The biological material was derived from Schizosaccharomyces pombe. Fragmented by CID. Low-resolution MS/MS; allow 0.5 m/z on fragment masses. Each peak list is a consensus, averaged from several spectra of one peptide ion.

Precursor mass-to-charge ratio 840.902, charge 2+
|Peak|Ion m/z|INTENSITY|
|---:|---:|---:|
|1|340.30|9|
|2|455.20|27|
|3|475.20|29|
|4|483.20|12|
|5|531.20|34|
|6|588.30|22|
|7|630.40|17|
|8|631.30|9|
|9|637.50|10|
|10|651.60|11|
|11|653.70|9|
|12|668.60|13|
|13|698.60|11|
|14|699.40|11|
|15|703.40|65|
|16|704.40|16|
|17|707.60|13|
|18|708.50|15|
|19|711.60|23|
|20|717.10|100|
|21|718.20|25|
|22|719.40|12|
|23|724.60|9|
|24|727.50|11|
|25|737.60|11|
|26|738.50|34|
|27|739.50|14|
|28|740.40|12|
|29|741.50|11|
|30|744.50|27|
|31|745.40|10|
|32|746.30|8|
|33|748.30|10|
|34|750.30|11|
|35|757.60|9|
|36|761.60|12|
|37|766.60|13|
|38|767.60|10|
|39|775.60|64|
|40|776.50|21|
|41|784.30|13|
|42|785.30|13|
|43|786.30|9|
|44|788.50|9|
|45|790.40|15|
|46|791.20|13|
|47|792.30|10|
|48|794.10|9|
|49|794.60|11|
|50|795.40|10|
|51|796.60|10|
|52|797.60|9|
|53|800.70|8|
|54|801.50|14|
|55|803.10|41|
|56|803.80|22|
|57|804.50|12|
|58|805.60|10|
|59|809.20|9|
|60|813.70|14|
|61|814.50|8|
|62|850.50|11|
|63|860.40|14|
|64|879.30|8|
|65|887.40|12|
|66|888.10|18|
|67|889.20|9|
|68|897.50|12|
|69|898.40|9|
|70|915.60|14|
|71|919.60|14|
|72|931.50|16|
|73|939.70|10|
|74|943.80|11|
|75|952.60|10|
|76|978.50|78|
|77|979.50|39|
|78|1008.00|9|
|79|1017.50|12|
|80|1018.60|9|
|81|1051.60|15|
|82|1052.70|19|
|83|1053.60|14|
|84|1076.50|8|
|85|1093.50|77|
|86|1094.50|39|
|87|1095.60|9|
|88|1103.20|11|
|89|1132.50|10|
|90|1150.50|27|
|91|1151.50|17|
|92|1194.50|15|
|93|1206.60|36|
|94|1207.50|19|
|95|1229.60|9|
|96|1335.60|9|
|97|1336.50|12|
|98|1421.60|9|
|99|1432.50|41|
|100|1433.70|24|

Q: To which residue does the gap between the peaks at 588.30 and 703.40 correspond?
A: The step is 115.10; aspartate (D) has residue mass 115.03 and matches it.

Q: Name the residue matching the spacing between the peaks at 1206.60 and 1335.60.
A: The separation is 129.00, consistent with glutamate (E) at residue mass 129.04.

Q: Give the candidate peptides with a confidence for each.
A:
#1 Q[Gln->pyro-Glu]HPELDFSNVRDQI, 0.99

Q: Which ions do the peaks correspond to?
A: 475.20 = b4+ | 531.20 = y4+ | 588.30 = b5+ | 630.40 = y5+ | 631.30 = y5+ 13C | 703.40 = b6+ | 704.40 = b6+ 13C | 717.10 = y12++ | 744.50 = y6+ | 745.40 = y6+ 13C | 775.60 = b13++ | 978.50 = y8+ | 979.50 = y8+ 13C | 1076.50 = y9-NH3+ | 1093.50 = y9+ | 1094.50 = y9+ 13C | 1132.50 = b10-H2O+ | 1150.50 = b10+ | 1151.50 = b10+ 13C | 1206.60 = y10+ | 1207.50 = y10+ 13C | 1335.60 = y11+ | 1421.60 = b12+

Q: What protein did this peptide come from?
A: Nuclear movement protein nudc (nudc, O60166), residues 153 to 166.

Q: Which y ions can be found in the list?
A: y4, y5, y6, y8, y9, y10, y11 and y12.